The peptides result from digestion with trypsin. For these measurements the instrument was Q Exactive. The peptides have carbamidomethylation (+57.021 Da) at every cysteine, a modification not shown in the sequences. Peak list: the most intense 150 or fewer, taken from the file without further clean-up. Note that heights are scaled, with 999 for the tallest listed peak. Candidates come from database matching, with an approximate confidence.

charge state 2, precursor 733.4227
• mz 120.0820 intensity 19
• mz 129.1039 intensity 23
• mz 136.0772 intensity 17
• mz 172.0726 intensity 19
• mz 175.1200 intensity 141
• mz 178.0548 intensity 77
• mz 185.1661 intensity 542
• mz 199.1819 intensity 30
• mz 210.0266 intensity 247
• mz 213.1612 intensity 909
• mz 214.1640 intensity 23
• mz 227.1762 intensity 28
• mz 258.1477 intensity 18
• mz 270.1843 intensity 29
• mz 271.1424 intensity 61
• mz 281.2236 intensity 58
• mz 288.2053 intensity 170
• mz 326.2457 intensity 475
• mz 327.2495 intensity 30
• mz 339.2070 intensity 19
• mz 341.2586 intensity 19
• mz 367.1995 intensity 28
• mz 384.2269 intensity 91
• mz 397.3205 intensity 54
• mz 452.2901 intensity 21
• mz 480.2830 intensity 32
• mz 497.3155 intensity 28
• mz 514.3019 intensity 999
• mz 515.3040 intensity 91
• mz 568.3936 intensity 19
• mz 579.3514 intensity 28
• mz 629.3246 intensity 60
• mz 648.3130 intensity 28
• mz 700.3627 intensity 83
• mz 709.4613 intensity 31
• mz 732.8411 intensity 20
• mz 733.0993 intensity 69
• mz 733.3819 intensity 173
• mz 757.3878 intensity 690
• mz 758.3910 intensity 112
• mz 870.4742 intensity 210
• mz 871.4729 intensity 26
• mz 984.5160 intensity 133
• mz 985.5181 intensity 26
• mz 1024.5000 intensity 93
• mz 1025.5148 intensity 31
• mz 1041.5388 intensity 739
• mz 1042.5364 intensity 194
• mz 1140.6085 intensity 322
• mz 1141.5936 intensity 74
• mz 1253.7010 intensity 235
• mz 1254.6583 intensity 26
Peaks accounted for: {"172.07": "int. GN", "175.12": "y1", "185.17": "a2", "199.18": "int. IL-CO", "213.16": "b2", "214.16": "b2 M+1", "227.18": "int. IL", "270.18": "int. LVG", "271.14": "int. VGN", "288.21": "y2", "326.25": "b3", "327.25": "b3 M+1", "384.23": "int. LVGN", "514.30": "y4", "515.30": "y4 M+1", "579.35": "b6-NH3", "629.32": "y5", "700.36": "y6", "709.46": "b7", "757.39": "y7", "758.39": "y7 M+1", "870.47": "y8", "871.47": "y8 M+1", "984.52": "y9", "985.52": "y9 M+1", "1041.54": "y10", "1042.54": "y10 M+1", "1140.61": "y11", "1253.70": "y12"}
What it could be:
#1 VILVGNLGADPEIR, 99%
Chemical formula: C65H112N18O20
Monoisotopic mass: 1464.8300 Da
Cleavages seen: 11 of 13
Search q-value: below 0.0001